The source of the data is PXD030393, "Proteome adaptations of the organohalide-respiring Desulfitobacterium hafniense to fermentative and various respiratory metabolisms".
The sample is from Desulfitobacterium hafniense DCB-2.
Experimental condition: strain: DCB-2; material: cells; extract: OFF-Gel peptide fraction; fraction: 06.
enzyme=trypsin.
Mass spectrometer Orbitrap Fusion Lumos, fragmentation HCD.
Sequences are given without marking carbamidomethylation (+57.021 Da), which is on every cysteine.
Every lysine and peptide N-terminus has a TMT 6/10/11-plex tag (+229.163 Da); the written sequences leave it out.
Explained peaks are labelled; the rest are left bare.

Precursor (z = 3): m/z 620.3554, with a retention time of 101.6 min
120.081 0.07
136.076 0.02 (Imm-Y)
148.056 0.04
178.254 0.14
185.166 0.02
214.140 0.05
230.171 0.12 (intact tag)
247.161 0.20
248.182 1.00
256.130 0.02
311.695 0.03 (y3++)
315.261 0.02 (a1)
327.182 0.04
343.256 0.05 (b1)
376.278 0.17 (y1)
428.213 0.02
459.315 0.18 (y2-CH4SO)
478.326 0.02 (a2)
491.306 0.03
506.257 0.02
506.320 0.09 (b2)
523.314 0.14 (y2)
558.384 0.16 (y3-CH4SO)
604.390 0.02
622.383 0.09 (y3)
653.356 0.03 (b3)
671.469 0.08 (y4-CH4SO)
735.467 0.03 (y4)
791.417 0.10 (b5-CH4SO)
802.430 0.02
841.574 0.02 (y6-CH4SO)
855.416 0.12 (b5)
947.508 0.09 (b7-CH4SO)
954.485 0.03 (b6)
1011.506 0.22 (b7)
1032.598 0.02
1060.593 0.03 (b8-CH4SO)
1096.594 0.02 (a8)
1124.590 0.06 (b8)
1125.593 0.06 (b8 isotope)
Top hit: LYM(ox)SDVGLLVM(ox)K
How sure: 0.99
Modified residues: oxidation on M3 and oxidation on M11; Bonds covered: 10 of 11; Protein: Putative ATPase (Dhaf_0125, B8FZB1); Organism: Desulfitobacterium hafniense; Measured neutral mass: 1858.044 Da; Residues the ladder does not order: S4-D5